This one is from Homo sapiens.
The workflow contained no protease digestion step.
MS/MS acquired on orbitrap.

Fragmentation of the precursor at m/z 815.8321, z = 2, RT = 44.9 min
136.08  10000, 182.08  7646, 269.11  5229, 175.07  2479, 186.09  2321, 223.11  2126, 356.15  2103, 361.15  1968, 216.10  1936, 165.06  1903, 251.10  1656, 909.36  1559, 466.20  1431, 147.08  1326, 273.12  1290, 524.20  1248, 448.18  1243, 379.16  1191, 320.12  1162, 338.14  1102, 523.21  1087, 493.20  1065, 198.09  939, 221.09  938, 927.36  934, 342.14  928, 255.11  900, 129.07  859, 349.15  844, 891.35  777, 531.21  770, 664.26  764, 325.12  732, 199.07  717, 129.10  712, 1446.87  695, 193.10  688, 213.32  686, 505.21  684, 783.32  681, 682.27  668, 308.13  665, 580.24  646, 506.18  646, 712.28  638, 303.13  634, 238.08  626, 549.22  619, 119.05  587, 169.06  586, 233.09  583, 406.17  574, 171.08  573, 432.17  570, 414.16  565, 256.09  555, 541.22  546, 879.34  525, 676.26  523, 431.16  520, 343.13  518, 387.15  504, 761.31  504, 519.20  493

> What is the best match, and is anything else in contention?
YSQSTDTSGYGQSSY [near certain, 99%]

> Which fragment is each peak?
136.08 (immonium Y), 147.08 (int(SS-CO)), 175.07 (int(SS)), 182.08 (y(1)), 186.09 (int(GQ)), 193.10 (int(GY-CO)), 198.09 (int(SQ-H2O)), 216.10 (int(SQ)), 221.09 (int(GY)), 223.11 (a(2)), 233.09 (b(2)-H2O), 251.10 (b(2)), 255.11 (int(GQS-H2O)), 269.11 (y(2)), 273.12 (int(GQS)), 303.13 (int(SQS)), 308.13 (int(SGY)), 338.14 (y(3)-H2O), 349.15 (int(YGQ)), 356.15 (y(3)), 361.15 (b(3)-H2O), 379.16 (b(3)), 406.17 (int(GYGQ)), 432.17 (int(QSTD)), 448.18 (b(4)-H2O), 466.20 (b(4)), 523.21 (y(5)-H2O), 524.20 (y(5)-NH3), 541.22 (y(5)), 549.22 (b(5)-H2O), 664.26 (b(6)-H2O), 682.27 (b(6)), 761.31 (y(7)), 783.32 (b(7)), 909.36 (b(9)-H2O), 927.36 (b(9))

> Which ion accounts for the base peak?
What appears at m/z 136.08 is immonium Y, namely the immonium ion of tyrosine.

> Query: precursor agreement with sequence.
Theory gives m/z 815.8288; the error is then +4.0 ppm.

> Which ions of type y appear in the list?
y1, y2, y3, y5 and y7.